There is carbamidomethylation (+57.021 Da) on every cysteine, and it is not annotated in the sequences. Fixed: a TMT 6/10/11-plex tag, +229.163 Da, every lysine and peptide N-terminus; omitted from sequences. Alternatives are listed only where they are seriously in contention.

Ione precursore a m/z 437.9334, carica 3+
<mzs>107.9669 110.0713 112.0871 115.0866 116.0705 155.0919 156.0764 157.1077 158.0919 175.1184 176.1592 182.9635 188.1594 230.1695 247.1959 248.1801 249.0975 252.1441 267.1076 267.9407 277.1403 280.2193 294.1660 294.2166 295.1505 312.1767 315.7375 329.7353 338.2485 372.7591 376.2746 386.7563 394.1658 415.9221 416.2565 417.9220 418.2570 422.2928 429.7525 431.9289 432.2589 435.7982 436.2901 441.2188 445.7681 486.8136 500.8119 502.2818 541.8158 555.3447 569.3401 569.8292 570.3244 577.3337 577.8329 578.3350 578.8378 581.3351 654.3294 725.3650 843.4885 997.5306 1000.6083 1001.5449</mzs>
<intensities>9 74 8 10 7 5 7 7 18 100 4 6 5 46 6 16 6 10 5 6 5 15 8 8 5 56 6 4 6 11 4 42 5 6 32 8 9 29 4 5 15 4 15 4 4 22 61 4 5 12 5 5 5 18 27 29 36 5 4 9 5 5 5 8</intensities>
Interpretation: KANVEHR
Confidence: 99%
Modified residues: only the fixed ones | Calculated monoisotopic mass: 1310.7825 Da | Error: -3.1 ppm | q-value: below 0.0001 | Residues whose order the peaks leave open: none
Annotated peaks: 110.07 imm. H | 112.09 imm. R-NH3 | 157.11 y1-H2O | 158.09 y1-NH3 | 175.12 y1 | 230.17 intact tag | 249.10 int EH-H2O | 267.11 int EH | 294.17 y2-H2O | 294.22 b1^2 | 295.15 y2-NH3 | 312.18 y2 | 329.74 b2^2 | 386.76 b3^2 | 431.93 precursor-H2O^3 | 432.26 precursor-NH3^3 | 436.29 b4^2 | 441.22 y3 | 500.81 b5^2 | 569.34 b6^2 | 654.33 y5 | 725.37 y6 | 1000.61 b5

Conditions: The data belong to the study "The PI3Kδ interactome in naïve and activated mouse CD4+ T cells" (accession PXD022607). Taxonomy: Mus musculus. Recorded for this sample: material: CD4+ T cell blasts; extract: streptavidin affinity purification; mixed: p110δ-AviTag vs control pull-down, unstimulated vs TCR-stimulated. Digestion protease: trypsin. Instrument: Q Exactive Plus (fragmentation by HCD).